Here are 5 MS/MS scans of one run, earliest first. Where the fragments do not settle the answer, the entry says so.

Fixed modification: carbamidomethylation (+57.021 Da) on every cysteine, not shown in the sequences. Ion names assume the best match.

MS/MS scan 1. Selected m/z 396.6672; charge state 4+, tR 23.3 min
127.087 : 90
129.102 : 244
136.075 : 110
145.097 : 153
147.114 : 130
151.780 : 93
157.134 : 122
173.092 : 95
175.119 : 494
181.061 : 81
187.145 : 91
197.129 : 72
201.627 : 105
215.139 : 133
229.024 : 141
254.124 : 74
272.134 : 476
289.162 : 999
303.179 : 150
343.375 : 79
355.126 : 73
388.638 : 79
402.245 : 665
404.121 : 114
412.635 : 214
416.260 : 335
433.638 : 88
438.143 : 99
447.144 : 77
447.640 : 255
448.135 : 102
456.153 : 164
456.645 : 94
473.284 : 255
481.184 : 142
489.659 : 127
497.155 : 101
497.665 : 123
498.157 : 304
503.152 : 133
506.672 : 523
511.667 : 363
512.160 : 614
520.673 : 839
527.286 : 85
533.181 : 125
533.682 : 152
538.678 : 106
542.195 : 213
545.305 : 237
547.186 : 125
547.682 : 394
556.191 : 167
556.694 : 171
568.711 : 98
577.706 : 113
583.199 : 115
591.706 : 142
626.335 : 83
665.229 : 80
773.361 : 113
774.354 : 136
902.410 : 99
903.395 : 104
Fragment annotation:
y1 +R	175.12
y2 +N	289.16
y3 +I	402.25
y3 2+	201.63
y4 +A	473.28
b6 2+	412.64
b7 2+ +S	456.15
b8 2+ +E	520.67
b9 2+ +A	556.19
b10 2+ +A	591.71
y2-NH3	272.13
b6-NH3 2+	404.12
b7-H2O 2+	447.14
b7-NH3 2+	447.64
b8-H2O 2+	511.67
b8-NH3 2+	512.16
b9-H2O 2+	547.19
b9-NH3 2+	547.68
b10-NH3 2+	583.20
immonium Y	136.08
b9 2+ isotope	556.69
What it could be:
* QNYHQDSEAAINR + a calcium ion in place of two protons (+37.947 Da) (site open) 90%

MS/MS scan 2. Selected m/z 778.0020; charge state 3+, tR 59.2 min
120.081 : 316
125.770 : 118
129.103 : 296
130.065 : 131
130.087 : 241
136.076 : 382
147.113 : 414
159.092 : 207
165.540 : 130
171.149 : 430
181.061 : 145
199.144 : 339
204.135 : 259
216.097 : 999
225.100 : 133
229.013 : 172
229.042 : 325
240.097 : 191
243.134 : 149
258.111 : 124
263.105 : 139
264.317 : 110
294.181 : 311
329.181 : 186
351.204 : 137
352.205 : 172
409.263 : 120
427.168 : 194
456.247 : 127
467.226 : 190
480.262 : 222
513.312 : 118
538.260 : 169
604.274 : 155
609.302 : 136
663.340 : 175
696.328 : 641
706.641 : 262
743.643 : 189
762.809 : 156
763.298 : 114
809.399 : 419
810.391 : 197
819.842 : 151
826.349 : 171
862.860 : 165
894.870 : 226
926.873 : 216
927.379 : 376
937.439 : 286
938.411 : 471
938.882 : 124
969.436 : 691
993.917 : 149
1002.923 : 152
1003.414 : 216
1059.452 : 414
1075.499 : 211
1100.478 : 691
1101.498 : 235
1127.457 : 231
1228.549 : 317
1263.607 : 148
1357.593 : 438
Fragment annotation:
y1 +K	147.11
y2 +F	294.18
y3 +W	480.26
y4 +E	609.30
y7 +QAE	937.44
b2 +SQ	216.10
b3 +L	329.18
b10	1127.46
b16 2+	926.87
y1-H2O	129.10
y1-NH3	130.09
LESH internal	467.23
immonium F	120.08
immonium W	159.09
b16 2+ isotope	927.38
What it could be:
* SQLESHSDQN[Deamidated]MHQAEEWFK 80%
* SQLESHSDQ[Deamidated]NMHQAEEWFK 5%

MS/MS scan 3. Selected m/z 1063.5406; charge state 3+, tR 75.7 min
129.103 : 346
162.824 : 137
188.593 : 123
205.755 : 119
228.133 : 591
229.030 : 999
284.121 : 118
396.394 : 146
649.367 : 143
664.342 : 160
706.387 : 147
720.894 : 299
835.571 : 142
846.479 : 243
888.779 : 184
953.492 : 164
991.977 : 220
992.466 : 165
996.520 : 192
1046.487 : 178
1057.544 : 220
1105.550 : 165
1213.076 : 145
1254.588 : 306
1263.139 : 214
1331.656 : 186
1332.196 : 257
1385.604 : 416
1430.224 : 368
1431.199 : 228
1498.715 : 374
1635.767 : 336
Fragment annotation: -
What it could be: not identified

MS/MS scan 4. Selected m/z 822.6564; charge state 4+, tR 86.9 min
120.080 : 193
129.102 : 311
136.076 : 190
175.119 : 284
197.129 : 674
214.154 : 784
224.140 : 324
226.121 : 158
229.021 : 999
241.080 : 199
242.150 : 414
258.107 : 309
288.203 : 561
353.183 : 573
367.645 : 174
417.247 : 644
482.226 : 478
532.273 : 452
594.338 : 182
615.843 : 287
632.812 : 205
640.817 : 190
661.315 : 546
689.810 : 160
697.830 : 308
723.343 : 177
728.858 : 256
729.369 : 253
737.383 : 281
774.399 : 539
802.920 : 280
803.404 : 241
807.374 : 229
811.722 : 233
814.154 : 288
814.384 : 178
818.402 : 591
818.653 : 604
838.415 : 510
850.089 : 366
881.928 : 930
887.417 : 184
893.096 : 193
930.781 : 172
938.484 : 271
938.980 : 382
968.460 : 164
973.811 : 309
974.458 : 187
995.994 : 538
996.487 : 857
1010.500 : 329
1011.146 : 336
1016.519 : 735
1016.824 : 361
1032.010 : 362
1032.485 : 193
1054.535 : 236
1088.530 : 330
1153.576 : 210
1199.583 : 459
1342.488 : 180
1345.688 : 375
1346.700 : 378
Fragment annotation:
y1 +R	175.12
y2 +L	288.20
y3 +E	417.25
y4 +N[Deamidated]	532.27
y5 +E	661.32
y6 +L	774.40
y8 +NK	1016.52
y10 2+ +TI	615.84
y11 +D	1345.69
y12 2+ +Q	737.38
y14 2+ +AM	838.42
y15 2+ +S	881.93
y16 2+ +I	938.48
y17 2+ +D	995.99
y19 2+ +NA	1088.53
b2 +QL	242.15
y12-NH3 2+	728.86
b2-H2O	224.14
b3-NH3	353.18
b4-NH3	482.23
b11-NH3 2+	640.82
b12-H2O 2+	697.83
a2	214.15
precursor-NH3 4+	818.40
QE internal	258.11
precursor-NH3 4+ isotope	818.65
y16 2+ isotope	938.98
y17 2+ isotope	996.49
y11 isotope	1346.70
What it could be:
* QLQELEDKQNADISAMQDTINKLEN[Deamidated]ELR 98%
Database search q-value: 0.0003

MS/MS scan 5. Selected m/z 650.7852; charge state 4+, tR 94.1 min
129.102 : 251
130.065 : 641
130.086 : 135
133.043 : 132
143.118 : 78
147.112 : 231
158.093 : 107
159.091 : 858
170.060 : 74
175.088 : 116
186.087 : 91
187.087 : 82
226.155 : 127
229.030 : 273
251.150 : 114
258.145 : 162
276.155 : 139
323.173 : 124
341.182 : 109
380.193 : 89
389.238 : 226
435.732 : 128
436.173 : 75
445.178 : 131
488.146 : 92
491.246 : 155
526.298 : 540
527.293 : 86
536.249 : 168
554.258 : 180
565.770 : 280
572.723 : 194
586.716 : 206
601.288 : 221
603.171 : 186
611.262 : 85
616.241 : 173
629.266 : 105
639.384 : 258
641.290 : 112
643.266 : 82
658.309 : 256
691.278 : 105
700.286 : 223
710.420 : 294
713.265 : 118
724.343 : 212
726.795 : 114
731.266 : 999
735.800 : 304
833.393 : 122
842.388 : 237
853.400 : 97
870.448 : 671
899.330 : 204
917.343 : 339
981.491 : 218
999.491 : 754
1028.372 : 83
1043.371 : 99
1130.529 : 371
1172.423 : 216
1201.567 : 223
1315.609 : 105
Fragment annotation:
y1 +K	147.11
y2 +E	276.16
y3 +L	389.24
y4 +H	526.30
y5 +L	639.38
y6 +A	710.42
y7 +C	870.45
y7 2+	435.73
y8 +E	999.49
y9 +M	1130.53
y9 2+	565.77
y10 +A	1201.57
y10 2+	601.29
y11 +N	1315.61
y11 2+	658.31
y15 2+	842.39
b2 +KP	226.16
b3 +D	341.18
b5 +CD	616.24
b6 +D	731.27
b7 +W	917.34
b8 +E[Dehydrated]	1028.37
b10 +SG	1172.42
b10 2+	586.72
b11 2+ +L	643.27
b12 2+ +N	700.29
b13 2+ +A	735.80
y1-H2O	129.10
y1-NH3	130.09
y2-H2O	258.15
y8-H2O	981.49
y8-H2O 2+	491.25
y15-H2O 2+	833.39
b3-H2O	323.17
b7-H2O	899.33
b12-H2O 2+	691.28
b13-H2O 2+	726.80
NA-CO internal	158.09
NA internal	186.09
LH internal	251.15
HLE internal	380.19
PDCD internal	488.15
PDCDD internal	603.17
immonium C(cam)	133.04
immonium W	159.09
What it could be:
* KPDCDDWE[Dehydrated]SGLNAMECALHLEK 65%
* KPDCDDWES[Dehydrated]GLNAMECALHLEK 25%

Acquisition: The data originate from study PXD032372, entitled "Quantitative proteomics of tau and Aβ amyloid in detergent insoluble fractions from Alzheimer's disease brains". organism=Homo sapiens. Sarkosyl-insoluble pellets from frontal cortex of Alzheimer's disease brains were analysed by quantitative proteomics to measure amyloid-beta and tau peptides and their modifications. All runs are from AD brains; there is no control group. The sample: material: frontal cortex; clinical group: Alzheimer's disease. Proteolytic enzyme: trypsin. Peptides were fragmented with HCD and the spectra were recorded on Orbitrap Eclipse.